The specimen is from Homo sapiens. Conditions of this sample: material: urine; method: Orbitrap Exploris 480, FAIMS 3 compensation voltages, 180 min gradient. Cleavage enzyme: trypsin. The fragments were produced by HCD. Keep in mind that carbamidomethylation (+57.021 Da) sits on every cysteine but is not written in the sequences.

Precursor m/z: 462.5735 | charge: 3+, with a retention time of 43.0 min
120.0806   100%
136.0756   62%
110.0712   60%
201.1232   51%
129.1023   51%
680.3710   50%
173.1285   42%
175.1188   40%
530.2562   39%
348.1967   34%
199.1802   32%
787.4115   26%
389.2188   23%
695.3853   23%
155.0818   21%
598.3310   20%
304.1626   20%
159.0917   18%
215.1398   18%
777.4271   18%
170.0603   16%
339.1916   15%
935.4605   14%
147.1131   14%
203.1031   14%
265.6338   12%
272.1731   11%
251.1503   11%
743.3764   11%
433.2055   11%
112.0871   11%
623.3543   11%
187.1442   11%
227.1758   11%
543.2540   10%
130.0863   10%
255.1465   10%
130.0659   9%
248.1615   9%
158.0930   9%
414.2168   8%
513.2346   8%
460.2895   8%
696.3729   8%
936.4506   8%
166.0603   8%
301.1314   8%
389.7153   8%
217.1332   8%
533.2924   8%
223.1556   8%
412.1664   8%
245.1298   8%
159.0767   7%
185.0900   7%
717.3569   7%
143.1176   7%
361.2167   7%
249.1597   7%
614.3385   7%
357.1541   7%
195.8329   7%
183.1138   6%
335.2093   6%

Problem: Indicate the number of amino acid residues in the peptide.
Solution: 11 amino acid residues.

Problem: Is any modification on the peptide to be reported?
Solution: No modifications to list.

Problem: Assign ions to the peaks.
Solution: 175.1188: y1 +R, 304.1626: y2 +E, 433.2055: y3 +E, 530.2562: y4 +P, 265.6338: y4^2, 935.4605: y7 +YEI, 201.1232: b2 +TV, 614.3385: b5 +IHY, 743.3764: b6 +E, 158.0930: y1-17, 513.2346: y4-17, 183.1138: b2-18, 217.1332: b4-18^2, 173.1285: a2, 414.2168: internal IHY, 543.2540: internal IHYE, 110.0712: imm(H), 112.0871: imm(R-17), 136.0756: imm(Y)

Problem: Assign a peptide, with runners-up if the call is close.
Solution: TVIHYEIPEER (0.99)

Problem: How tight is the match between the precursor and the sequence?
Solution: The deviation from the calculated m/z of 462.5735 is 0.0 ppm.

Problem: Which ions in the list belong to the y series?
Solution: y1, y2, y3, y4 and y7.

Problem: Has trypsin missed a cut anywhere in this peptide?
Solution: Missed sites: 0.

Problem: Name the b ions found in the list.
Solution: b2, b5 and b6.